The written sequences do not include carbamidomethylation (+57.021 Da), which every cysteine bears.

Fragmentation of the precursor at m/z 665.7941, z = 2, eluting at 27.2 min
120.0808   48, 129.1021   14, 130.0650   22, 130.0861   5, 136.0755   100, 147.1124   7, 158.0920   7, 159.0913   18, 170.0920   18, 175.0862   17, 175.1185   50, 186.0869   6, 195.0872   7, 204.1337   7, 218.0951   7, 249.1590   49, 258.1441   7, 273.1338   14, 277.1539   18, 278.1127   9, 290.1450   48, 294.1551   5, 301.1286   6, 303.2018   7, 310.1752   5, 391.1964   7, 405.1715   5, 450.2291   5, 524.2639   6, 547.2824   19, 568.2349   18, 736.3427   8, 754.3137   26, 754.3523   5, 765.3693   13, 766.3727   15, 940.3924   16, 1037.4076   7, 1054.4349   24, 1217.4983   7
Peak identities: 175.1185: y1+ +R, 290.1450: y2+ +D, 405.1715: y3+ +D, 568.2349: y4+ +Y, 754.3137: y5+ +W, 940.3924: y6+ +W, 1054.4349: y7+ +N, 1217.4983: y8+ +Y, 277.1539: b2+ +LY, 391.1964: b3+ +N, 158.0920: y1-NH3+, 1037.4076: y7-NH3+, 249.1590: a2+, 273.1338: int(NW-CO), 278.1127: int(YN), 301.1286: int(NW), 136.0755: imm(Y), 159.0913: imm(W)
Call: LYNWWYDDR [0.99]
PTMs: none
Elemental formula: C64H79N15O17
Explained intensity: 63%
Cleavages seen: 8 of 8
Neutral mass: 1329.574 Da
Cleavage: one end was not made by the enzyme
Residues whose order the peaks leave open: none

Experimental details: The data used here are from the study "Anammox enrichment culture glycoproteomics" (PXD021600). Species in the dataset: Candidatus Kuenenia stuttgartensis and Candidatus Brocadia sapporoensis. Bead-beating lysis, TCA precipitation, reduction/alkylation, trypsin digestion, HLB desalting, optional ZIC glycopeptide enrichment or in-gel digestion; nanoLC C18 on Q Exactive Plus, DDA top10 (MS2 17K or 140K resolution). Proteins were cut into peptides with trypsin. Fragmentation mode: HCD.